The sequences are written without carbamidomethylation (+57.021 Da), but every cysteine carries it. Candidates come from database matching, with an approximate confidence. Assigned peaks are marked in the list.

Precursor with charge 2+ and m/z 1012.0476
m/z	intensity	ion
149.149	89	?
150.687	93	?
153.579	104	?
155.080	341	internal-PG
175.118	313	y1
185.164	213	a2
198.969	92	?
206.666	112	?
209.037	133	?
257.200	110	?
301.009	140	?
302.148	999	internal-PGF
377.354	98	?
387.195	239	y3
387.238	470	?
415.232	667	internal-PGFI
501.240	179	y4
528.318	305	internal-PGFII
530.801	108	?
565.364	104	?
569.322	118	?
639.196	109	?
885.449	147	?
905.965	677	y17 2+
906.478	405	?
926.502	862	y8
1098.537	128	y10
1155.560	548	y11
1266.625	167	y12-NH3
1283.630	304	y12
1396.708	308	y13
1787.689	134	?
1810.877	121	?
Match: IVPGFIIQGGDPLSKNPDR
Estimated confidence: confident, 99%
Mods: none
Calculated monoisotopic mass: 2022.0898 Da
Mass error: -4.5 ppm
Matched intensity: 70%
Backbone bonds with an ion: 9 of 18
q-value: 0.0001
Protein's organism: Nitrospira moscoviensis

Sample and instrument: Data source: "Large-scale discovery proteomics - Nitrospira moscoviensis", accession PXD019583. Sample from Nitrospira moscoviensis. Sample details: run type: fraction series; strain: M-1; genome: NZ_CP011801.1; material: cells; medium: NOB mineral salts medium with nitrite; setting: membrane bioreactor, steady state; extract: soluble protein fraction, high pH reversed-phase fractionated; fraction: high pH fraction 7. Proteolysis was carried out with trypsin. Measurements were performed with Q Exactive as the instrument.